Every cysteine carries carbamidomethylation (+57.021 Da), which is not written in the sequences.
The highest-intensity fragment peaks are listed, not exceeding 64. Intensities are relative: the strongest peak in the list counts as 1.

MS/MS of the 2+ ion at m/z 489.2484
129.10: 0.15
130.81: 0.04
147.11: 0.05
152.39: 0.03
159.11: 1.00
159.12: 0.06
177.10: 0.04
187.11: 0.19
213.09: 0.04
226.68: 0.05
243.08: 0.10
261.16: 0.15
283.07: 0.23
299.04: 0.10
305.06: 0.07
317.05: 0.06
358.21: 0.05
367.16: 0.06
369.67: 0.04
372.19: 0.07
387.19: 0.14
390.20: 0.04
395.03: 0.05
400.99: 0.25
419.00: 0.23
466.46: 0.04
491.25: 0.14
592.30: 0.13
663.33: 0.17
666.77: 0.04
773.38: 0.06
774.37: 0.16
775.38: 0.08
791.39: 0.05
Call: SVQATTENK
ID confidence: near certain, 99%
Also possible: none found
Mods: none | Chemical formula: C39H68N12O17 | Calculated mass: 976.4825 Da | Bonds covered: 7 of 8 | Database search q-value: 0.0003 | Source protein: Delta(3,5)-Delta(2,4)-dienoyl-CoA isomerase, mitochondrial (ECH1, Q13011) | Location: 310-318 | Taxon: Homo sapiens | Order not shown by the fragments: S1-V2
Fragment matches:
129.10: 0.15 = y(1)-H2O
130.81: 0.04 = none
147.11: 0.05 = y(1)
152.39: 0.03 = none
159.11: 1.00 = a(2)
159.12: 0.06 = none
177.10: 0.04 = none
187.11: 0.19 = b(2)
213.09: 0.04 = none
226.68: 0.05 = none
243.08: 0.10 = none
261.16: 0.15 = y(2)
283.07: 0.23 = none
299.04: 0.10 = none
305.06: 0.07 = none
317.05: 0.06 = none
358.21: 0.05 = none
367.16: 0.06 = none
369.67: 0.04 = none
372.19: 0.07 = y(3)-H2O
387.19: 0.14 = y(7)-H2O++
390.20: 0.04 = y(3)
395.03: 0.05 = none
400.99: 0.25 = none
419.00: 0.23 = none
466.46: 0.04 = none
491.25: 0.14 = y(4)
592.30: 0.13 = y(5)
663.33: 0.17 = y(6)
666.77: 0.04 = none
773.38: 0.06 = y(7)-H2O
774.37: 0.16 = y(7)-NH3
775.38: 0.08 = none
791.39: 0.05 = y(7)

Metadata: Organism(s): Homo sapiens. Experimental condition: strain: LNCaP; material: nuclear lysate. The peptides come from proteins digested with trypsin. How were the spectra acquired? On Orbitrap Exploris 480, using HCD.